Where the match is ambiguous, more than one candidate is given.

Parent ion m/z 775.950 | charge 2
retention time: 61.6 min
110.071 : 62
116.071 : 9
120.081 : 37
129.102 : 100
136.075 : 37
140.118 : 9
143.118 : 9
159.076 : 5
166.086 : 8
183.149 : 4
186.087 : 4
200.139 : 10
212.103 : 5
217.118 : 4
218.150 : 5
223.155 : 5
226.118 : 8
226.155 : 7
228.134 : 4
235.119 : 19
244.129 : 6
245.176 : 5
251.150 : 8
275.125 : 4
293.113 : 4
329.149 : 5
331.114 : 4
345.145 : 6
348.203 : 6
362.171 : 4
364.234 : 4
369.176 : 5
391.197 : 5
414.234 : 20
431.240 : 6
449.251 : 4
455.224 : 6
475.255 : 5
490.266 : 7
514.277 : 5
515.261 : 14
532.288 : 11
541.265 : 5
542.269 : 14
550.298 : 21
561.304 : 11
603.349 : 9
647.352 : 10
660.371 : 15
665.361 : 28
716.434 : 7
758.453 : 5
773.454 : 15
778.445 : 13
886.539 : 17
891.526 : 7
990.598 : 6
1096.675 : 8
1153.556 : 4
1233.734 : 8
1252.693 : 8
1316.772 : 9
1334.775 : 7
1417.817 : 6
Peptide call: AVKDFVIIPLHTTP 0.99
PTMs: none | Bonds covered: 10 of 13 | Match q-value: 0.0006 | Source protein: Deoxyribonuclease gamma (DNASE1L3, Q13609) | Location: 145-158 | Neutral mass: 1549.885 Da
What each peak is:
y1 +P 116.07
y2 +T 217.12
y4 +HT 455.22
y6 +PL 665.36
y7 +I 778.45
y8 +I 891.53
y9 +V 990.60
y11 +DF 1252.69
b4 414.23
b5 +F 561.30
b6 +V 660.37
b7 +I 773.45
b8 +I 886.54
b10 +PL 1096.68
b11 +H 1233.73
b12 +T 1334.78
y5-H2O 550.30
y6-H2O 647.35
b12-H2O 1316.77
b13-H2O 1417.82
a2 143.12
internal LH-CO 223.16
internal KD 244.13
internal LH 251.15
internal PLH 348.20
internal DFV 362.17
internal KDF 391.20
internal PLHT 449.25
internal DFVI 475.26
internal VKDF 490.27
H immonium 110.07
F immonium 120.08

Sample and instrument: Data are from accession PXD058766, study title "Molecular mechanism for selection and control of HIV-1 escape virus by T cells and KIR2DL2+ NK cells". Organisms in this study: Homo sapiens and Human immunodeficiency virus 1. Prep note: protease digestion skipped. For these measurements the instrument was Q Exactive HF.